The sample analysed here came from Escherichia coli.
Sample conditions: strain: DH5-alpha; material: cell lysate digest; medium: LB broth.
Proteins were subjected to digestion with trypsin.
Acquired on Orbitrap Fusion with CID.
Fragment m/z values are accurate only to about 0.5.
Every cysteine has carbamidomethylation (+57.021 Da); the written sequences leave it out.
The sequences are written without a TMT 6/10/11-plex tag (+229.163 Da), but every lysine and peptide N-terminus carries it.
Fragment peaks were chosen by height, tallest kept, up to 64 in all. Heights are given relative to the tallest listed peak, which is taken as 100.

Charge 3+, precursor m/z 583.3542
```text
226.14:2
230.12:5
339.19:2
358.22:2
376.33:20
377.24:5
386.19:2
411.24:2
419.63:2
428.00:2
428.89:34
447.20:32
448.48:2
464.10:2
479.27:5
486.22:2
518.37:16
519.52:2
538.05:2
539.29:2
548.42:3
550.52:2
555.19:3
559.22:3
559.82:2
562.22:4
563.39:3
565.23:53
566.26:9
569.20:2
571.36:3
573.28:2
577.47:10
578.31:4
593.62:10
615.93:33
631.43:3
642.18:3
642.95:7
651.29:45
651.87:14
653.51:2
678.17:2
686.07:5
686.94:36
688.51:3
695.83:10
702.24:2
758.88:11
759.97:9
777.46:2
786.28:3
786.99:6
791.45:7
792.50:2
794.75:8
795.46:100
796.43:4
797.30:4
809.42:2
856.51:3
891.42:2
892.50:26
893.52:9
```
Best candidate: FDISVTPQLAAK - 99%
Monoisotopic mass: 1747.0286 Da
Protein match: 3-deoxy-D-manno-octulosonic acid transferase (waaA, P0AC77)
Protein positions: 209-220
Organism: Escherichia coli
Measured neutral mass: 1747.041 Da
Stretches of unproven order: F1-V5, P7-Q8
Ion assignments:
651.29 b10^2
428.89 y6^2
615.93 b9^2
447.20 y2 or b6^2
892.50 b6
376.33 y1
518.37 y3
893.52 b6 M+1
791.45 b5
479.27 y7^2
631.43 y4
856.51 y6
519.52 y3 M+1
792.50 b5 M+1